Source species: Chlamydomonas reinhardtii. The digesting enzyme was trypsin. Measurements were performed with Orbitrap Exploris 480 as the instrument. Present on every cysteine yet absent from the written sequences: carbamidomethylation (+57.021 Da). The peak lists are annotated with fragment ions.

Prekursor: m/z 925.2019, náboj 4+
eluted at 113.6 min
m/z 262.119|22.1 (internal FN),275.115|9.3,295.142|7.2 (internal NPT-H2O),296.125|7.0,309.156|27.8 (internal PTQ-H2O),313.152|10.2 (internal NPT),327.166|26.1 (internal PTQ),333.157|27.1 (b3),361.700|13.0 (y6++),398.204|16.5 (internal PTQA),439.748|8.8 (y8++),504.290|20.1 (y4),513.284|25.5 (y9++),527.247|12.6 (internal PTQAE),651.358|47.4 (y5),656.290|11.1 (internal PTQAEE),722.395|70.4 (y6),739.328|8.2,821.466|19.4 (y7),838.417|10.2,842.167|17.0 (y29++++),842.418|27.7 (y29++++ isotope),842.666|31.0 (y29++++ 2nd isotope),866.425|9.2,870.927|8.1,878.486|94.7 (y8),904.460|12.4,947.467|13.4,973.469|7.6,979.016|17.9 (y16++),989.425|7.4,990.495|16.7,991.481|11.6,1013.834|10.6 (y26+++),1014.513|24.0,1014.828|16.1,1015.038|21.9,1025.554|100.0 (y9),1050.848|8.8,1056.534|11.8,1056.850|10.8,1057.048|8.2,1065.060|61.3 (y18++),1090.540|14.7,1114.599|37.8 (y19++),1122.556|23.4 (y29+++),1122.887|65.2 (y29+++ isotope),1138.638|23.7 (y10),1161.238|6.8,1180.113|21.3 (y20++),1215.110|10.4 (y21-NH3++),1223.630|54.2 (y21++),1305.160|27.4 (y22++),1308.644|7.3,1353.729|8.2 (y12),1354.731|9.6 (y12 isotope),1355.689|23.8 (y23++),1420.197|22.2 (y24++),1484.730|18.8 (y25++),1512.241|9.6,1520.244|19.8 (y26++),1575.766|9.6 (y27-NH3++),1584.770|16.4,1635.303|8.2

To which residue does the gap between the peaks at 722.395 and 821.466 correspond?
Taking the difference yields 99.071, in agreement with valine (V), residue mass 99.068.

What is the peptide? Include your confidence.
AFNPTQAEETYSMVTANRFWSQIFGVAFSNKR (99%)